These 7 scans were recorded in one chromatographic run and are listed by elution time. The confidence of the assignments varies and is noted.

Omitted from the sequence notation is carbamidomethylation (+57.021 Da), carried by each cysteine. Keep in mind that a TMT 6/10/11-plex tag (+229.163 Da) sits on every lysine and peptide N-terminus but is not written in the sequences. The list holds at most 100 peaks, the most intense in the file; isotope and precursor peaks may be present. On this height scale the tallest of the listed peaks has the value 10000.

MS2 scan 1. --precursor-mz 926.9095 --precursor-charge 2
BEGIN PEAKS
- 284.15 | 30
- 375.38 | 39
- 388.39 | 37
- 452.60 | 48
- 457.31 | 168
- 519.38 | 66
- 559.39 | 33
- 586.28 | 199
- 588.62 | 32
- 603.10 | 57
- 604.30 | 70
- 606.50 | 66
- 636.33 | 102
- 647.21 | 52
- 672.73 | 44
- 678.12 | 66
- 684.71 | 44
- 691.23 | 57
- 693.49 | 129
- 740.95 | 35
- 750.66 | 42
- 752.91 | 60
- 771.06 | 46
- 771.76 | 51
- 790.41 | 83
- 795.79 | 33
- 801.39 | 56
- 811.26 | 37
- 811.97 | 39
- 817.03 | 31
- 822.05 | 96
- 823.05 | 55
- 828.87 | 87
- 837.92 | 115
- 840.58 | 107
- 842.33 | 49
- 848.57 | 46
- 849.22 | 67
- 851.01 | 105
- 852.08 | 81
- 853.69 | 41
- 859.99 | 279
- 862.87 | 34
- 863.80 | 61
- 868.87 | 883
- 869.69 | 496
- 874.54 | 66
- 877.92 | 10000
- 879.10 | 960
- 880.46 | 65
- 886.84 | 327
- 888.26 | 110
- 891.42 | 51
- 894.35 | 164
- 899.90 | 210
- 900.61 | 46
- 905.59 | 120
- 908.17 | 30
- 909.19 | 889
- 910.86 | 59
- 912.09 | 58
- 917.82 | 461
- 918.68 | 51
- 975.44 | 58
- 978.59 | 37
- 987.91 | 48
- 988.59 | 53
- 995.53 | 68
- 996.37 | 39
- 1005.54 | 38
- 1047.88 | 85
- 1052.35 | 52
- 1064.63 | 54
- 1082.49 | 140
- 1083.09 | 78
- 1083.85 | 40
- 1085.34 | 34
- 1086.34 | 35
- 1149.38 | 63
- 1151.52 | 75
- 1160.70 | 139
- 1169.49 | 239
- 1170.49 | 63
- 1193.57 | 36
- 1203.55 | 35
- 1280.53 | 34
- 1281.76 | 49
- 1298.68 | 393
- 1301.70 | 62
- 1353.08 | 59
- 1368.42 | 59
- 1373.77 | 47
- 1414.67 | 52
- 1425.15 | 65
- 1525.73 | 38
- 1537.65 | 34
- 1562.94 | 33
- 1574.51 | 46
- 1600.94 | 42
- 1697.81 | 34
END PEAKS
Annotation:
  1169.49 y13
  1298.68 y14
  457.31 b3-H3PO4
  877.92 precursor-H3PO4 2+
  917.82 precursor-H2O 2+
  1170.49 y13 M+1
First choice: TGS(ph)ESSSSAGSSGSLSR (0.65); or T(ph)GSESSSSAGSSGSLSR (0.25)
Measured neutral mass: 1851.804 Da

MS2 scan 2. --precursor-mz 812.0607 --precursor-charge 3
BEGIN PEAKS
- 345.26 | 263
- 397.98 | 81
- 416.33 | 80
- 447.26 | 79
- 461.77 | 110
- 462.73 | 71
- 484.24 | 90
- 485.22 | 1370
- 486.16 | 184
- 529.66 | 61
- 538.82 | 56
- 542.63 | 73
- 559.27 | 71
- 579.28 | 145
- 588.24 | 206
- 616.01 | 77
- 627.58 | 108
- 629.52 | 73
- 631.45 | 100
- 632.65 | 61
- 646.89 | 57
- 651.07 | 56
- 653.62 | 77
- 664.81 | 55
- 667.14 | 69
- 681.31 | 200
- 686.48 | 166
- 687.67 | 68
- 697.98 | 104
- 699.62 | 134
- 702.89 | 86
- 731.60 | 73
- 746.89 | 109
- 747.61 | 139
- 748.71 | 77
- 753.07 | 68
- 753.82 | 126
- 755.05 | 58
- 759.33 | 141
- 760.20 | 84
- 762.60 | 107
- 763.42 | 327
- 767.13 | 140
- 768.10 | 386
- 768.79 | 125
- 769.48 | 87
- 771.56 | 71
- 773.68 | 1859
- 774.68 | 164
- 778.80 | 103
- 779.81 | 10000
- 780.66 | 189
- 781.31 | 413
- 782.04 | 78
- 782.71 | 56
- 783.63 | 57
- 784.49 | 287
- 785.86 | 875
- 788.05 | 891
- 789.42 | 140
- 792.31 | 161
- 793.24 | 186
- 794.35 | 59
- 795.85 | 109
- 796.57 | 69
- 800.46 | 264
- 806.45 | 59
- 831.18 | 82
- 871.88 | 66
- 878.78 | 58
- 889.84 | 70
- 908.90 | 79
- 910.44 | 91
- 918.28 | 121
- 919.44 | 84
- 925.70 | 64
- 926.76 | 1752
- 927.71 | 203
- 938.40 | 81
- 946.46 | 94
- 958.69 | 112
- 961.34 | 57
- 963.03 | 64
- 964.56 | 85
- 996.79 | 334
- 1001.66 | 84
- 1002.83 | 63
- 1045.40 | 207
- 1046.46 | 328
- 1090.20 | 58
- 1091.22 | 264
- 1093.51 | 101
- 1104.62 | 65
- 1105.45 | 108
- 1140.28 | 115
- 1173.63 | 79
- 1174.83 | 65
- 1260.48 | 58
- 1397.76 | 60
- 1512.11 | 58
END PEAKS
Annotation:
  784.49 y8
  926.76 y19 2+
  588.24 b9 2+
  485.22 b3-H3PO4
  773.68 b13-H2O 2+
  779.81 precursor-H3PO4 3+
  486.16 b3-H3PO4 M+1
First choice: DAS(ph)PGRGSHSQSSSPGALTLGR (0.85)
Monoisotopic mass: 2433.1601 Da
Measured neutral mass: 2433.160 Da

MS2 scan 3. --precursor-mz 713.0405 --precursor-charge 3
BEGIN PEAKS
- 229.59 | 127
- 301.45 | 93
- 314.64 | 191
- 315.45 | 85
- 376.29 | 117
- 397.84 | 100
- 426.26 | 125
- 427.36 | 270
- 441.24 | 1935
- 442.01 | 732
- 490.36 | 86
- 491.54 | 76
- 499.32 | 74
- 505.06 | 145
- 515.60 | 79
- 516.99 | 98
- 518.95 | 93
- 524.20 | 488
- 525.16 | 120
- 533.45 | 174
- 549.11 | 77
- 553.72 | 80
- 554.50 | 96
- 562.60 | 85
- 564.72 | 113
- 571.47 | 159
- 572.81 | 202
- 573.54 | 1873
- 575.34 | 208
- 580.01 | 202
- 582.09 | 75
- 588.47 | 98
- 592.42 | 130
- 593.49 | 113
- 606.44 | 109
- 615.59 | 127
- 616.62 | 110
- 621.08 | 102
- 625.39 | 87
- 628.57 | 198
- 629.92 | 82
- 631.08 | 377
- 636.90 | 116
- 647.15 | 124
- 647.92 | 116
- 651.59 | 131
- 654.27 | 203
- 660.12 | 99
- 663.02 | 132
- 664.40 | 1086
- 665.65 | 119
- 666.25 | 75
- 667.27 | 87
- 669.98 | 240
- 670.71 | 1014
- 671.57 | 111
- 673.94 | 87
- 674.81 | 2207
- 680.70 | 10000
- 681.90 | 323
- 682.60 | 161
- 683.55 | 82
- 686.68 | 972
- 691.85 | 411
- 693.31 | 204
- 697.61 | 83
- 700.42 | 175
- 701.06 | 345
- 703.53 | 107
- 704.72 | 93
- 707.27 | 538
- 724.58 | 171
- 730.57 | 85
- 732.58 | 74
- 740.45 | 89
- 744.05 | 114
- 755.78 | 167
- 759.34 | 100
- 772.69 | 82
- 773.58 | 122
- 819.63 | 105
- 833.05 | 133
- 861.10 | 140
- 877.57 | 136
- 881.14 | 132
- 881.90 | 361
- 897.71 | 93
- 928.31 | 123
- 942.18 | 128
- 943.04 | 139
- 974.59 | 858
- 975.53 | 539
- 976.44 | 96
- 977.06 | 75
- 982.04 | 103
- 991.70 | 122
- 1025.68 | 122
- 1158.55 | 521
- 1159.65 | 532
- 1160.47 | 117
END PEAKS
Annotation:
  974.59 y7
  1158.55 y9
  580.01 y9 2+
  631.08 b11 2+
  654.27 y10-H2O 2+
  441.24 b8-H3PO4 2+
  573.54 b10-H2O 2+
  674.81 b13-H3PO4 2+ or b12 2+
  680.70 precursor-H3PO4 3+
  975.53 y7 M+1
First choice: AGGGRPSS(ph)PSPSVVSEK (0.75); or AGGGRPS(ph)SPSPSVVSEK (0.25)
Measured neutral mass: 2136.100 Da

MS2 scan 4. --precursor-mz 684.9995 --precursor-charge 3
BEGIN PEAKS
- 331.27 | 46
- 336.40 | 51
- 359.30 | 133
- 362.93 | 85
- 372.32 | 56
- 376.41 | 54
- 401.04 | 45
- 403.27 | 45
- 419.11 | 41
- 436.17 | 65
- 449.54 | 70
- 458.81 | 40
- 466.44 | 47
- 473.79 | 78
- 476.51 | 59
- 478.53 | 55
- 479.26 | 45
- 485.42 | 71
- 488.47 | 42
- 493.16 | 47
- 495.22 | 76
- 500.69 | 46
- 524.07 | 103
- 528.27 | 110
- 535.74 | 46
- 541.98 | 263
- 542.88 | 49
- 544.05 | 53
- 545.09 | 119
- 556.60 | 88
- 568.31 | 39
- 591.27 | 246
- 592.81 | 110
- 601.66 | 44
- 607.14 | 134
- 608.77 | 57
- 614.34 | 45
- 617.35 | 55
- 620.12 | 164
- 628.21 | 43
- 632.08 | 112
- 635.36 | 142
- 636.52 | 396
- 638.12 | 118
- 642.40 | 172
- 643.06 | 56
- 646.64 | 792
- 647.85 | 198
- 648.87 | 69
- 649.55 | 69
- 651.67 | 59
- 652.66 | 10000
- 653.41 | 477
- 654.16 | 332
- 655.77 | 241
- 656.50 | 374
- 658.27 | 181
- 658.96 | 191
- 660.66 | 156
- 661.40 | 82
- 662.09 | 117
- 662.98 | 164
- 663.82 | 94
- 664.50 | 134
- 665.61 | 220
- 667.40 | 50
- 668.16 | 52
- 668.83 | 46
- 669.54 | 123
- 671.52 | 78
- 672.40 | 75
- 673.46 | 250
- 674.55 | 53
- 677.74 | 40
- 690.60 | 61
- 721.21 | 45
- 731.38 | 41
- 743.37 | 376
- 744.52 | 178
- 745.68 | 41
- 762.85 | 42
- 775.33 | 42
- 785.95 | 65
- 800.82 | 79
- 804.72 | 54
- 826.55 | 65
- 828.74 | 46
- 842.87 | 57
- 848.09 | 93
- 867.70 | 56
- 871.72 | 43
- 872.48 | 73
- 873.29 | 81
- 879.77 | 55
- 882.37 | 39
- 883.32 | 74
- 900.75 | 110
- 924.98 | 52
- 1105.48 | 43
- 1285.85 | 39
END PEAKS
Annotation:
  655.77 y12 2+
  673.46 b5
  591.27 b10-H3PO4 2+
  743.37 b12-H2O 2+
  652.66 precursor-H3PO4 3+
  674.55 b5 M+1
First choice: AGALMARPNS(ph)PQSSGSGR (0.50); or AGALMARPNSPQSS(ph)GSGR (0.15); or AGALMARPNSPQS(ph)SGSGR (0.15); or AGALMARPNSPQSSGS(ph)GR (0.10)
Measured neutral mass: 2051.977 Da

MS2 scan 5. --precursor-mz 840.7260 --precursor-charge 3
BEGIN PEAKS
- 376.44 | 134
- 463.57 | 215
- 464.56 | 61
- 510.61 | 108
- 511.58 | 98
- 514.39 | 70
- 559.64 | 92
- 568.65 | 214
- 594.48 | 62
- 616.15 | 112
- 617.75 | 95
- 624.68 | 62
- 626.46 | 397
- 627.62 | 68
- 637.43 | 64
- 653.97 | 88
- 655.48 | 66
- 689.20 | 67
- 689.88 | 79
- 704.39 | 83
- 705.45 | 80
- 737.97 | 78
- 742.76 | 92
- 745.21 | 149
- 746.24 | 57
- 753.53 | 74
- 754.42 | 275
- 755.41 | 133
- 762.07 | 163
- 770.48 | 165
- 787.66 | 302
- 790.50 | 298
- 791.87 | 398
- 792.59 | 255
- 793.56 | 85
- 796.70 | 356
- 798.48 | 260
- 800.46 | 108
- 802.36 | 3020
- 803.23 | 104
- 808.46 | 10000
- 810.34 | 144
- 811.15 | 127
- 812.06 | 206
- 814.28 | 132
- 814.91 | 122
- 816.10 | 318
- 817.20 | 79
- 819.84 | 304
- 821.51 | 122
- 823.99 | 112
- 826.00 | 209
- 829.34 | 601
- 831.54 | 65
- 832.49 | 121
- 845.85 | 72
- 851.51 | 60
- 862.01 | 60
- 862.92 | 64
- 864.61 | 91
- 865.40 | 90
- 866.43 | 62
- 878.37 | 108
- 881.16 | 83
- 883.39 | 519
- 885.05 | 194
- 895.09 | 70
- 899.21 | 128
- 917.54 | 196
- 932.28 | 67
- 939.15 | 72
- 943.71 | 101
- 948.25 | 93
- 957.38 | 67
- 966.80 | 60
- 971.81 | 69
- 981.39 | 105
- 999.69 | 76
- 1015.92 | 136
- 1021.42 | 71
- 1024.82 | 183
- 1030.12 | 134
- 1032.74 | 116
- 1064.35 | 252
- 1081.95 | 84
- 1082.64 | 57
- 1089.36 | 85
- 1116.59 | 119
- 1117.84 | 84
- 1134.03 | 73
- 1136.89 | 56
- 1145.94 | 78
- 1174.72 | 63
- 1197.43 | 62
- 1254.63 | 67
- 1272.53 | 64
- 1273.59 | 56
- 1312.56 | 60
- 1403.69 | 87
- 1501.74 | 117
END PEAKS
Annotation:
  463.57 y2
  626.46 y3
  754.42 y4
  883.39 y5
  568.65 y7 2+
  819.84 b13 2+
  808.46 precursor-H3PO4 3+
  464.56 y2 M+1
  627.62 y3 M+1
  755.41 y4 M+1
First choice: QTTGS(ph)GSSQELDHEQYSK (0.30); or QTTGSGS(ph)SQELDHEQYSK (0.20); or QTTGSGSS(ph)QELDHEQYSK (0.15); or QT(ph)TGSGSSQELDHEQYSK (0.15)
Measured neutral mass: 2519.156 Da

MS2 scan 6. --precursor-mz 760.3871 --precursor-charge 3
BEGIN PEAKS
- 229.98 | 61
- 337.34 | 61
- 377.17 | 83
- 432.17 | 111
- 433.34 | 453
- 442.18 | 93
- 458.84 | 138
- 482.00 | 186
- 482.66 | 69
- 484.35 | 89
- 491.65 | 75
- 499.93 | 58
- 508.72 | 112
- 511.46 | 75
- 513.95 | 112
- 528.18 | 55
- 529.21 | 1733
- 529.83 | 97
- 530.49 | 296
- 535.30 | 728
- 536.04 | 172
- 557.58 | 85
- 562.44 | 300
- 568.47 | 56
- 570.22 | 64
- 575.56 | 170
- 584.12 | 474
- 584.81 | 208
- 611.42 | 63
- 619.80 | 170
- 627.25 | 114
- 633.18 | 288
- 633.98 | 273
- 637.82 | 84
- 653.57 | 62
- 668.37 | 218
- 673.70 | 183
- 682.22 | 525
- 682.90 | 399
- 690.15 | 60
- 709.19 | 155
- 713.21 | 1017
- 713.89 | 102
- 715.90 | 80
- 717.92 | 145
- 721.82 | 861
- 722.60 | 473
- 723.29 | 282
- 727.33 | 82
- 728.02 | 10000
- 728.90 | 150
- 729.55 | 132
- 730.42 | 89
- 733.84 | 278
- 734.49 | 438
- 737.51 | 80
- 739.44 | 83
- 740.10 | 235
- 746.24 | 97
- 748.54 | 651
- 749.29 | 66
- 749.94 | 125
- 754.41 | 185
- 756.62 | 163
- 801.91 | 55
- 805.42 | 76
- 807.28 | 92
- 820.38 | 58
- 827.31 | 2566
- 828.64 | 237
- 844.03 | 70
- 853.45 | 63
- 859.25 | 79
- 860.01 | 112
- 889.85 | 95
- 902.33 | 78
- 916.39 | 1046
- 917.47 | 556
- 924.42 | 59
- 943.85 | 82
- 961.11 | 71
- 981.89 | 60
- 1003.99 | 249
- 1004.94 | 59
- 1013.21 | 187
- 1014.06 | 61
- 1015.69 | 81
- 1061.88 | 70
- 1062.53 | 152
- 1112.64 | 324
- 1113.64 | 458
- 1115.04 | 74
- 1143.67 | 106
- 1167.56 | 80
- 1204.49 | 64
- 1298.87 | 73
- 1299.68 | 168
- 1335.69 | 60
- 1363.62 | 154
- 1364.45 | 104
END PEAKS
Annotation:
  433.34 y2
  562.44 y3
  748.54 y4
  916.39 y6
  1112.64 y8
  827.31 y13 2+
  529.21 b3-H3PO4
  535.30 b8-H3PO4 2+
  721.82 b11-H2O 2+
  728.02 precursor-H3PO4 3+
  917.47 y6 M+1
First choice: ETS(ph)PTRGEPVPAWEGK (0.90); or ET(ph)SPTRGEPVPAWEGK (0.10)
Monoisotopic mass: 2278.1401 Da
Measured neutral mass: 2278.139 Da

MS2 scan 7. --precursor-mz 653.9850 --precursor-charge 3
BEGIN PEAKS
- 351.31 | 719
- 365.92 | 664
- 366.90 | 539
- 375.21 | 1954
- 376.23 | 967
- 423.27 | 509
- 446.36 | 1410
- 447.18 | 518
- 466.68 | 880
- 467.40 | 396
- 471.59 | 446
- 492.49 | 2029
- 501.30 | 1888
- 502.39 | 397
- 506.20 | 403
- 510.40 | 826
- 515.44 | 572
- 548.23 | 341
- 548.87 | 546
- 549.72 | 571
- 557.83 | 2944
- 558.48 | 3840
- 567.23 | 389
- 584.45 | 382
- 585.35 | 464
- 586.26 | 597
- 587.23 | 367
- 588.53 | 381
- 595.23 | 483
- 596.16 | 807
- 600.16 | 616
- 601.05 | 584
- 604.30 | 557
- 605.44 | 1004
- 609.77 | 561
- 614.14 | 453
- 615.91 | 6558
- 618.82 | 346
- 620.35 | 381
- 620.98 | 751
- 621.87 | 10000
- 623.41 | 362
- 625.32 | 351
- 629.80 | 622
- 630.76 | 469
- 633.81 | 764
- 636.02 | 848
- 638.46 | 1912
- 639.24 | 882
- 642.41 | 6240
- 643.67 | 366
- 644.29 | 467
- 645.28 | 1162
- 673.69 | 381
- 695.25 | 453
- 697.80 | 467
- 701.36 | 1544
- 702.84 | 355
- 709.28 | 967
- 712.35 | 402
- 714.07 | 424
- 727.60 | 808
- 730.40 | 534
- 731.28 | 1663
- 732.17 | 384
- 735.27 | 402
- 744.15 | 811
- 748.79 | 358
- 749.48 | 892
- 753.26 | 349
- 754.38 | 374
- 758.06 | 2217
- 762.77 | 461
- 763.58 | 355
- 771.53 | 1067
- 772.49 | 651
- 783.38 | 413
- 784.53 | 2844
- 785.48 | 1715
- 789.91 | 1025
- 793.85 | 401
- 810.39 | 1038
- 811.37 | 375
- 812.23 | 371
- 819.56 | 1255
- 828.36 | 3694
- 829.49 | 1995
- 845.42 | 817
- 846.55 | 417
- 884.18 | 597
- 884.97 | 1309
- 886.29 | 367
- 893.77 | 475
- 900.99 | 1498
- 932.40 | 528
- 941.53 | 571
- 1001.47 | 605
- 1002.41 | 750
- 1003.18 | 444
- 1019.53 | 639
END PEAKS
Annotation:
  375.21 y3
  446.36 y4
  604.30 y6
  771.53 y7
  828.36 y8
  941.53 y9
  558.48 y11 2+
  731.28 b4
  845.42 b5
  932.40 b6
  1019.53 b7
  758.06 b12 2+
  730.40 y8-H3PO4
  784.53 b13-H2O 2+
  447.18 y4 M+1
  732.17 b4 M+1
  772.49 y7 M+1
  829.49 y8 M+1
  846.55 b5 M+1
First choice: EQLMNSSLGS(ph)GTASLR (0.90); or EQLMNSSLGSGT(ph)ASLR (0.10)
Monoisotopic mass: 1958.9335 Da
Measured neutral mass: 1958.933 Da

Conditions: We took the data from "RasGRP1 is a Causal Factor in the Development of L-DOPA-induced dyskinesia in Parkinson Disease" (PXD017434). The sample comes from Mus musculus. Sample conditions: material: striatum; treatment: L-DOPA; extract: phosphopeptide enrichment (Fe-NTA). Digestion protease: trypsin. Setup: Orbitrap Fusion, CID. Expect fragment mass errors of up to 0.5 m/z.